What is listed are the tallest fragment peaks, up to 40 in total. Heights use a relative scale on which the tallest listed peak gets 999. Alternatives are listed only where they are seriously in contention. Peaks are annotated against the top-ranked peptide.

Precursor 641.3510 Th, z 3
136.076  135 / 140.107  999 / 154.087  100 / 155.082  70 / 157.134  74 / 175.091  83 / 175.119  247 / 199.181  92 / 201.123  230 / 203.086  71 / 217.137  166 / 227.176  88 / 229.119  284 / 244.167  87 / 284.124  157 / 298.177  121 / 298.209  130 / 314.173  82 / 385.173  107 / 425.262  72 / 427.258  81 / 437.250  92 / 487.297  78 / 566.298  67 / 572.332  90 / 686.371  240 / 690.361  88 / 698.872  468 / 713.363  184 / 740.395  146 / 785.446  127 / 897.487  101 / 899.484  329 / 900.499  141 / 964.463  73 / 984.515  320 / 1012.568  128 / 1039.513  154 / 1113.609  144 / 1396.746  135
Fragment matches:
y(1) +R: 175.119
y(3) +HL: 425.262
y(4) +F: 572.332
y(5) +N: 686.371
y(6) +V: 785.446
y(7) +N: 899.484
y(8) +L: 1012.568
y(9) +T: 1113.609
y(12) +PGE: 1396.746
y(12)++: 698.872
b(2) +VE: 229.119
y(12)-NH3++: 690.361
b(13)-H2O++: 740.395
a(2): 201.123
internal-PG: 155.082
internal-PGE: 284.124
internal-PGET: 385.173
internal-ELK[+56.0262]: 427.258
Interpretation: VELK[+56.0262]PGETLNVNFHLR
Conf.: 90%
Mods: propionylation on K4; Molecular formula: C87H140N24O25; Matched intensity: 48%; Backbone bonds with an ion: 10 of 15; Stretches of unproven order: V1-E2, L3-K4, P5-E7, H14-L15

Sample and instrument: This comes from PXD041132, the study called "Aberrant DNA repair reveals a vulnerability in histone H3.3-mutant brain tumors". Taxon: Homo sapiens. Recorded for this sample: strain: U2OS; material: cells (histone gel bands from total extract). The proteins had been digested by trypsin. How were the spectra acquired? On Q Exactive HF, using HCD.